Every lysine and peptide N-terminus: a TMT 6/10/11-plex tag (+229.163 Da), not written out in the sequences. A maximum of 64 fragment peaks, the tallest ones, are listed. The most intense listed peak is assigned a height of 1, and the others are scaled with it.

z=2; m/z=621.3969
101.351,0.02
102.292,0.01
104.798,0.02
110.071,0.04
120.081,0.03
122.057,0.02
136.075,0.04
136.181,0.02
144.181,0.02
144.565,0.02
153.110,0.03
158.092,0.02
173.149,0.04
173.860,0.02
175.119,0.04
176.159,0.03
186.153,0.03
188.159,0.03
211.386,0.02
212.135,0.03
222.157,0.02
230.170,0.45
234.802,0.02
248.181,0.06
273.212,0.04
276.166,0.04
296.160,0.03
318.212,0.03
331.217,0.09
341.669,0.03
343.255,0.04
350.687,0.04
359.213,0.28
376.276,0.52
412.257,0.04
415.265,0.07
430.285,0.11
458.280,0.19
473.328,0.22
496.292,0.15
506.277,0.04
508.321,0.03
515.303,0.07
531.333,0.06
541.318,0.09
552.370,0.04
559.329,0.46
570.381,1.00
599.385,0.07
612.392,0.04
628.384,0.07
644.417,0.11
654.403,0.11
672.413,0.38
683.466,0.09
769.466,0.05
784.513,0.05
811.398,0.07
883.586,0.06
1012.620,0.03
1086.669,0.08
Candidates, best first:
#1 EVTLPPK, probability 99%
PTMs: only the fixed ones | Precursor mass error: -0.3 ppm | Intensity explained: 73% | Backbone bonds with an ion: 6 of 6 | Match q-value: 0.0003 | Taxon: Canis lupus | Observed mass: 1240.779 Da | Order not shown by the fragments: none
Peak identities: 230.170 whole tag | 331.217 a1 | 359.213 b1 | 376.276 y1 | 430.285 a2 | 458.280 b2 | 473.328 y2 | 531.333 a3 | 541.318 b3-H2O | 552.370 y3-H2O | 559.329 b3 | 570.381 y3 | 612.392 p-H2O(2+) | 644.417 a4 | 654.403 b4-H2O | 672.413 b4 | 683.466 y4 | 769.466 b5 | 784.513 y5 | 883.586 y6

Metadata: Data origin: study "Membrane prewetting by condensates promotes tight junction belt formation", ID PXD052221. The sample was prepared from Canis lupus familiaris. Recorded for this sample: strain: MDCK-II. The protease here was trypsin. Data were collected on Orbitrap Fusion Lumos.